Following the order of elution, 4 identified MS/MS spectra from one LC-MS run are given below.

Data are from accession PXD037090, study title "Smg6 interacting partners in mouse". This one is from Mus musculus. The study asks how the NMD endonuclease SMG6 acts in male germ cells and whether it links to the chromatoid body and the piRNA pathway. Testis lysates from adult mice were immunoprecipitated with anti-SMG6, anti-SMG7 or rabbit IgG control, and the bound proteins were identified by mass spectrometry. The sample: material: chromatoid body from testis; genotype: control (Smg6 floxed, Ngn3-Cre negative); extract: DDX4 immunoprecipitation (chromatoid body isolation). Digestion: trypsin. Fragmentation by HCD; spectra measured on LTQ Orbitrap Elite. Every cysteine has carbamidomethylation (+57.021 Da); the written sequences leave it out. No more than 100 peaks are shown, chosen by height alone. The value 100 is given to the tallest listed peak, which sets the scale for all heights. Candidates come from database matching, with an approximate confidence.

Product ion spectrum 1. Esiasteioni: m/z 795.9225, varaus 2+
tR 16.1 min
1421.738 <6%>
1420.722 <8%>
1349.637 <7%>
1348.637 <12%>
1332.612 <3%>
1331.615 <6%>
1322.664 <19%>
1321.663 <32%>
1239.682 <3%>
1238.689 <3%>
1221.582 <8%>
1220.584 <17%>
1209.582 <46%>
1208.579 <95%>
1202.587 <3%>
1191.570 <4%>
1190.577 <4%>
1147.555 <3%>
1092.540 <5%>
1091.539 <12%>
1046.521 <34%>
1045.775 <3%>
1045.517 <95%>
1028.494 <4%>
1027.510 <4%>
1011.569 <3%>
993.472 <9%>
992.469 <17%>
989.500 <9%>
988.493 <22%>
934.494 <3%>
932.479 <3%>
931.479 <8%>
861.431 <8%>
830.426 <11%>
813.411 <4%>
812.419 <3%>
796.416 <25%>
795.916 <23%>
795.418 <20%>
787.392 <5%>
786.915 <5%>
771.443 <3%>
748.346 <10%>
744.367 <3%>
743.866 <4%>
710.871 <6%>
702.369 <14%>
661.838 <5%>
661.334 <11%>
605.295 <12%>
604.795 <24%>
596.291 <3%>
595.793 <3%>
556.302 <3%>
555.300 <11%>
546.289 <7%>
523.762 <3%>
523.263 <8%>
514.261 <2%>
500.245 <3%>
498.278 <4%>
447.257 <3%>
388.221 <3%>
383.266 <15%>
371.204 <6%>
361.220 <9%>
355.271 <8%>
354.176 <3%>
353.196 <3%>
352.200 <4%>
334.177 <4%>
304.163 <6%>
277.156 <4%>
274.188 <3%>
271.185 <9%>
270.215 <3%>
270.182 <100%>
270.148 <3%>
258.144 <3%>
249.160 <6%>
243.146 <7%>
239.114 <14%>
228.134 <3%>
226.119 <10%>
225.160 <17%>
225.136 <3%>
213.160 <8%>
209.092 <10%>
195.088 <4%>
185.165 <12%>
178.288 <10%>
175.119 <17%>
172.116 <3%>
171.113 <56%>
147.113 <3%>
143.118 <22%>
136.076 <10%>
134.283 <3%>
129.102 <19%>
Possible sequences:
1. AVVIYGGTQFGHSVR (99%)
Modified residues: none; Chemical formula: C72H111N21O20; Backbone bonds with an ion: 13 of 14; From protein: ATP-dependent RNA helicase DDX4 (Ddx4, Q61496)
Assigned peaks:
Imm-Y: 136.076
a2: 143.118
b2: 171.113
b2 13C: 172.116
y1: 175.119
internal-VI-28: 185.165
internal-GH: 195.088
internal-VI: 213.160
internal-IY-28: 249.160
b3: 270.182
b3 13C: 271.185
y2: 274.188
internal-IY: 277.156
internal-IYG: 334.177
a4: 355.271
y3: 361.220
b4: 383.266
y4: 498.278
y10-18(2+): 514.261
y10(2+): 523.263
y10(2+) 13C: 523.762
y5: 555.300
y5 13C: 556.302
y11-18(2+): 595.793
y11-18(2+) 13C: 596.291
y11(2+): 604.795
y11(2+) 13C: 605.295
y12(2+): 661.334
y12(2+) 13C: 661.838
y6: 702.369
y13(2+): 710.871
precursor-18(2+): 786.915
y7-18: 812.419
y7: 830.426
y8: 931.479
y8 13C: 932.479
y9: 988.493
y9 13C: 989.500
y10-18: 1027.510
y10-17: 1028.494
y10: 1045.517
y10 13C: 1046.521
y11-18: 1190.577
y11-18 13C: 1191.570
y11: 1208.579
y11 13C: 1209.582
y12: 1321.663
y12 13C: 1322.664
y13: 1420.722

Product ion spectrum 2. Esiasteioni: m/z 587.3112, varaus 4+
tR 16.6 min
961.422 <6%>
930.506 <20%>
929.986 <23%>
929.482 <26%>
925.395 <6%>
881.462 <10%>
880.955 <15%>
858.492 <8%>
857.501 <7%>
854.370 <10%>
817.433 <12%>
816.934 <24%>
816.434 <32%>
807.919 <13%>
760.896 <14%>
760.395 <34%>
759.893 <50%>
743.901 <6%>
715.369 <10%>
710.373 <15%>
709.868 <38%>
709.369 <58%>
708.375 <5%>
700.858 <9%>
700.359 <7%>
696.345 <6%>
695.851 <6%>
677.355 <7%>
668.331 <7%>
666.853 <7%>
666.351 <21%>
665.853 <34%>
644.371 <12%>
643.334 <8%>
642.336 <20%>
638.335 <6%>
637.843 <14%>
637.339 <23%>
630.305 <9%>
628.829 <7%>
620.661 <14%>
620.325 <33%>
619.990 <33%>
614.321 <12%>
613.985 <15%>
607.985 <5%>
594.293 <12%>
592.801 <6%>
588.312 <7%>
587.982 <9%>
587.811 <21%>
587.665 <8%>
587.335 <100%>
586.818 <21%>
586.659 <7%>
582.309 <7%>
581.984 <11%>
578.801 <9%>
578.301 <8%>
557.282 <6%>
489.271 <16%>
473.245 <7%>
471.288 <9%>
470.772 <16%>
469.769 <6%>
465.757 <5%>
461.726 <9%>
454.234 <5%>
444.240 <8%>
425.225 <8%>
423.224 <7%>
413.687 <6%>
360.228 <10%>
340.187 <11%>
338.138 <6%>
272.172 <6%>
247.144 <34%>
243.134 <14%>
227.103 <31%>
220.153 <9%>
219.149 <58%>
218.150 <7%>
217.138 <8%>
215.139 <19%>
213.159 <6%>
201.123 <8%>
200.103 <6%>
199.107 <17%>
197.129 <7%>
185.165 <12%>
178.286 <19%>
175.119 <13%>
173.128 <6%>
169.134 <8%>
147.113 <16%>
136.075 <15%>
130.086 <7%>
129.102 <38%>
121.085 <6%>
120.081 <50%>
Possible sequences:
1. FVLEPELTSGPNNRPSHGPVAK (99%)
Modified residues: none; Chemical formula: C104H164N30O32; Backbone bonds with an ion: 12 of 21; From protein: UDP-glucose:glycoprotein glucosyltransferase 1 (Uggt2, E9Q4X2)
Assigned peaks:
Imm-F: 120.081
Imm-F 13C: 121.085
y1-18: 129.102
y1-17: 130.086
y1: 147.113
internal-PV-28: 169.134
internal-VL-28: 185.165
internal-PV: 197.129
internal-EP-28: 199.107
y2-17: 201.123
internal-VL: 213.159
internal-LT: 215.139
y2: 218.150
a2: 219.149
a2 13C: 220.153
internal-EP: 227.103
internal-LE: 243.134
b2: 247.144
internal-LEP: 340.187
b3: 360.228
y13(3+): 444.240
y5: 471.288
y14(3+): 473.245
b4: 489.271
y18(3+): 619.990
y18(3+) 13C: 620.325
y18(3+) 13C2: 620.661
y12-17(2+): 628.829
y12(2+): 637.339
y12(2+) 13C: 637.843
y13(2+): 665.853
y13(2+) 13C: 666.351
y13(2+) 13C2: 666.853
y14-18(2+): 700.359
y14-17(2+): 700.858
y14(2+): 709.369
y14(2+) 13C: 709.868
y14(2+) 13C2: 710.373
b6: 715.369
y15(2+): 759.893
y15(2+) 13C: 760.395
y15(2+) 13C2: 760.896
y16-17(2+): 807.919
y16(2+): 816.434
y16(2+) 13C: 816.934
y16(2+) 13C2: 817.433
y17(2+): 880.955
y17(2+) 13C: 881.462

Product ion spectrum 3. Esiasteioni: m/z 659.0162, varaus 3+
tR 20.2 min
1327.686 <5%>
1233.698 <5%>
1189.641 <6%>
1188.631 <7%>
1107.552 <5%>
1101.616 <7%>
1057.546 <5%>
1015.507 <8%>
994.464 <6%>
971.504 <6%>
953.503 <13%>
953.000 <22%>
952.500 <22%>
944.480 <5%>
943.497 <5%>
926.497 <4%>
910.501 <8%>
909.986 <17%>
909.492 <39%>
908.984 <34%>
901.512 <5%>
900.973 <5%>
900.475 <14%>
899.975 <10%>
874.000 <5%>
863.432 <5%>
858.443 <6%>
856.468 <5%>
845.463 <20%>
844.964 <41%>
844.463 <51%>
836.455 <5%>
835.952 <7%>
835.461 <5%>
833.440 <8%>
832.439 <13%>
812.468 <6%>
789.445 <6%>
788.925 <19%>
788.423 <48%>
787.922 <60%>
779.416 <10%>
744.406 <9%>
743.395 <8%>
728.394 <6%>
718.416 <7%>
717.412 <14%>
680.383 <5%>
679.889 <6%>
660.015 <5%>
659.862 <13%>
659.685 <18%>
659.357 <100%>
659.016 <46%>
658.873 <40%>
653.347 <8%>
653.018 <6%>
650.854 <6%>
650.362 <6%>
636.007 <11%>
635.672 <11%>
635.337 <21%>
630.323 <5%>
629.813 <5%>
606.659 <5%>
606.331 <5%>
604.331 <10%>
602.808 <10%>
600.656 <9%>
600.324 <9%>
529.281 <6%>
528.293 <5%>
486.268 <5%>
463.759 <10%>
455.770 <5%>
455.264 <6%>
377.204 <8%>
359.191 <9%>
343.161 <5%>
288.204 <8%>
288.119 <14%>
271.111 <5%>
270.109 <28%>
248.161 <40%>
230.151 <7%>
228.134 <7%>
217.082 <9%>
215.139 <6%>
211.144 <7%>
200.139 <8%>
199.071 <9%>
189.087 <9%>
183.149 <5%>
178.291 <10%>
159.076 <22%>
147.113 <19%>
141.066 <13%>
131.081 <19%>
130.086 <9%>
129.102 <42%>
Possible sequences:
1. ASELSERLEKDLNIETK (99%)
Modified residues: none; Chemical formula: C83H143N23O32; Backbone bonds with an ion: 13 of 16; From protein: Tudor domain-containing protein 6 (Tdrd6, P61407)
Assigned peaks:
y1-18: 129.102
y1-17: 130.086
a2: 131.081
b2-18: 141.066
y1: 147.113
b2: 159.076
internal-SE-28: 189.087
internal-SE-18: 199.071
internal-LN-28: 200.139
internal-SE: 217.082
internal-LN: 228.134
y2-18: 230.151
y2: 248.161
b3-18: 270.109
b3-18 13C: 271.111
b3: 288.119
internal-DLN: 343.161
y3-18: 359.191
y3: 377.204
internal-LSER: 486.268
y5: 604.331
b11(2+): 629.813
y16(3+): 635.337
y16(3+) 13C: 635.672
y16(3+) 13C2: 636.007
precursor-18(3+): 653.018
precursor-18(3+) 13C: 653.347
precursor(3+): 659.016
y11(2+): 679.889
y6: 717.412
y6 13C: 718.416
y12(2+): 744.406
y13-17(2+): 779.416
y13(2+): 787.922
y13(2+) 13C: 788.423
y13(2+) 13C2: 788.925
y7: 832.439
y7 13C: 833.440
y14-18(2+): 835.461
y14-17(2+): 835.952
y14-17(2+) 13C: 836.455
y14(2+): 844.463
y14(2+) 13C: 844.964
y14(2+) 13C2: 845.463
y15-18(2+): 899.975
y15-17(2+): 900.475
y15-17(2+) 13C: 900.973
y15(2+): 908.984
y15(2+) 13C: 909.492
y15(2+) 13C2: 909.986
y16(2+): 952.500
y16(2+) 13C: 953.000
y16(2+) 13C2: 953.503
b9: 1015.507

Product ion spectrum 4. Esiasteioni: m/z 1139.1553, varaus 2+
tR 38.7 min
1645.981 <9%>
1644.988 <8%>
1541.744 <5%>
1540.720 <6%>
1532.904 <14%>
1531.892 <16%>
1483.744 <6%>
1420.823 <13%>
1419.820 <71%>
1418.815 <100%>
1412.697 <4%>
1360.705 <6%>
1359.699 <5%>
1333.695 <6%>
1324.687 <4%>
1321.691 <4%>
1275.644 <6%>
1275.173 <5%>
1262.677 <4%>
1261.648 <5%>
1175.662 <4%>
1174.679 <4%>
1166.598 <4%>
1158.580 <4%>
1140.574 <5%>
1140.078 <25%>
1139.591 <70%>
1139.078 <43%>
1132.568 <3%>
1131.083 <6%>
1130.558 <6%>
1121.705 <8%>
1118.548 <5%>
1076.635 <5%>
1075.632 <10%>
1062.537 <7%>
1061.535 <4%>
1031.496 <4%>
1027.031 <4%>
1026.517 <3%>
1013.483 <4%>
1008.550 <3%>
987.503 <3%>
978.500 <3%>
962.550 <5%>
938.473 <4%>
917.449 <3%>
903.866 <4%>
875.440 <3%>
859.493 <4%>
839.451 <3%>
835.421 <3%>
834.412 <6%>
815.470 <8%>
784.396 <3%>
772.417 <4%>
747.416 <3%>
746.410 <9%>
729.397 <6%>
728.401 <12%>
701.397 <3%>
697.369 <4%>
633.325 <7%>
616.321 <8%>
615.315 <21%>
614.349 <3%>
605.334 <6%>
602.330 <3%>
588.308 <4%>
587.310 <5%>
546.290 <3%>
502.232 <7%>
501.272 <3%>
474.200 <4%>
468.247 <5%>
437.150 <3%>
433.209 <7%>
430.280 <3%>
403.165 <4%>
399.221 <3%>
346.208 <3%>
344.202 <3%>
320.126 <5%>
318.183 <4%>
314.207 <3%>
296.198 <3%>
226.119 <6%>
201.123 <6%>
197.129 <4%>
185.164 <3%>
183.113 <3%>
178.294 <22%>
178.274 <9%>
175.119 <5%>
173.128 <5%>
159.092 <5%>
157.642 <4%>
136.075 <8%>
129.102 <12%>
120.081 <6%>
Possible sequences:
1. SLLDGFLLPFVLFSQGLGVVR (99%)
Modified residues: none; Chemical formula: C110H173N25O27; Backbone bonds with an ion: 10 of 20; From protein: Glycerol-3-phosphate acyltransferase 2, mitochondrial (Gpat2, Q14DK4)
Assigned peaks:
Imm-F: 120.081
a2: 173.128
y1: 175.119
b2-18: 183.113
b2: 201.123
b3-18: 296.198
b3: 314.207
internal-GFL: 318.183
internal-DGF: 320.126
internal-LLDG: 399.221
y4: 430.280
internal-LDGF: 433.209
b5-18: 468.247
a6: 605.334
b6-18: 615.315
b6-18 13C: 616.321
b6: 633.325
y13-17(2+): 701.397
b7-18: 728.401
b7: 746.410
b7 13C: 747.416
y8: 815.470
b8: 859.493
y9: 962.550
y10: 1075.632
y10 13C: 1076.635
y13: 1418.815
y13 13C: 1419.820
y13 13C2: 1420.823
y14: 1531.892
y14 13C: 1532.904
y15: 1644.988
y15 13C: 1645.981
Likely interfering peptide: CIEALDELASLQVTMQQAQK (2+, m/z 1138.57): y3 346.208, b3 403.165, b4 474.200, y5 602.330, y7 834.412, y9 1061.535